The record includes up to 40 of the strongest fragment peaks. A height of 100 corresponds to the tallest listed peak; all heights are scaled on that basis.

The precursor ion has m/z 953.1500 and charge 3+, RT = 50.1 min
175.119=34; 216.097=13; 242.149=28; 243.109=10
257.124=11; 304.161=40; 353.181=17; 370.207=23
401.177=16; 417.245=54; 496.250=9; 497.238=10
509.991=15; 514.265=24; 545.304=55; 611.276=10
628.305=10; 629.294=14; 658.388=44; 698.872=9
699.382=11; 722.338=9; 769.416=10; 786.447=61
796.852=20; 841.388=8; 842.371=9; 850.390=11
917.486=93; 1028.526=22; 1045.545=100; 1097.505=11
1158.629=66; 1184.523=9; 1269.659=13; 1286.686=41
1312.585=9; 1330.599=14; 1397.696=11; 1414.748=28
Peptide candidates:
- SAGGQLNSSGPSASQLQQLQMQLQLER isolated at M+1 - 0.55
- SAGGQLNSSGPSASQ(deam)LQQLQMQLQLER - 0.20
- SAGGQLN(deam)SSGPSASQLQQLQMQLQLER - 0.15
Source protein: E3 ubiquitin-protein ligase KCMF1 (KCMF1, Q9P0J7) | Neutral mass: 2856.428 Da (M+1 peak)
Peak identities under the best match: 175.119 y1, 216.097 b3, 242.149 int QL, 243.109 int GGQ, 257.124 int QQ, 304.161 y2, 370.207 int QLQ, 401.177 b5, 417.245 y3, 496.250 b6-H2O, 497.238 b6-NH3, 514.265 b6, 545.304 y4, 611.276 b7-NH3, 628.305 b7, 658.388 y5, 698.872 y11-H2O++, 769.416 y6-NH3, 786.447 y6, 917.486 y7, 1028.526 y8-NH3, 1045.545 y8, 1158.629 y9, 1184.523 b14-NH3, 1269.659 y10-NH3, 1286.686 y10, 1312.585 b15-NH3, 1414.748 y11

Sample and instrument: Sample organism: Homo sapiens. Digestion was done with trypsin. The fragments were produced by HCD.